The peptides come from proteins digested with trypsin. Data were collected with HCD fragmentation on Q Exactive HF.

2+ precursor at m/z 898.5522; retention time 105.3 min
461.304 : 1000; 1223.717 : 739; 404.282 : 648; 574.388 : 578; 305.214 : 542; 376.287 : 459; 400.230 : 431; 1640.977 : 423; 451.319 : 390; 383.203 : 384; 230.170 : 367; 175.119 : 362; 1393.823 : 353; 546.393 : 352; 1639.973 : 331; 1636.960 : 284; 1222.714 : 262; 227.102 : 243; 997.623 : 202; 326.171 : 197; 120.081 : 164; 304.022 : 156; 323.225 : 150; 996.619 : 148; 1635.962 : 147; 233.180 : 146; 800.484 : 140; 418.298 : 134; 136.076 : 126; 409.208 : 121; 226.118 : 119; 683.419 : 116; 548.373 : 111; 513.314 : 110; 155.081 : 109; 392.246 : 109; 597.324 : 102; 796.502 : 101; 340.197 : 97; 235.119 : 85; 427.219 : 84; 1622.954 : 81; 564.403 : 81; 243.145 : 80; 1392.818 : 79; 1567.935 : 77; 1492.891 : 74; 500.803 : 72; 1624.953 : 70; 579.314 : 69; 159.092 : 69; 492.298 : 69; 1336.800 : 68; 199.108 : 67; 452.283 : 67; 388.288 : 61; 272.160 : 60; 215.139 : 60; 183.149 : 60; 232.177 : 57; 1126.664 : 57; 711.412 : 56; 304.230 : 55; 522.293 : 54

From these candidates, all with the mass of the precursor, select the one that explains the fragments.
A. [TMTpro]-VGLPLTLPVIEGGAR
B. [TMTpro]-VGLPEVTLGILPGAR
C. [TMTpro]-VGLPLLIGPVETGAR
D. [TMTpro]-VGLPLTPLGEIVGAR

Final answer: B, [TMTpro]-VGLPEVTLGILPGAR.

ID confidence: confident
What each peak is: 155.081 int(PG); 175.119 y1; 199.108 int(PE-CO); 215.139 int(TL); 226.118 int(PGA); 227.102 int(PE); 272.160 int(TLG); 305.214 cleaved tag; 326.171 int(PEV); 376.287 a1; 383.203 y4-NH3; 400.230 y4; 404.282 b1; 427.219 int(PEVT); 461.304 b2; 513.314 y5; 546.393 a3; 574.388 b3; 597.324 int(PEVTLG); 683.419 y7; 796.502 y8; 800.484 b5; 996.619 y10; 1222.714 y12; 1392.818 y14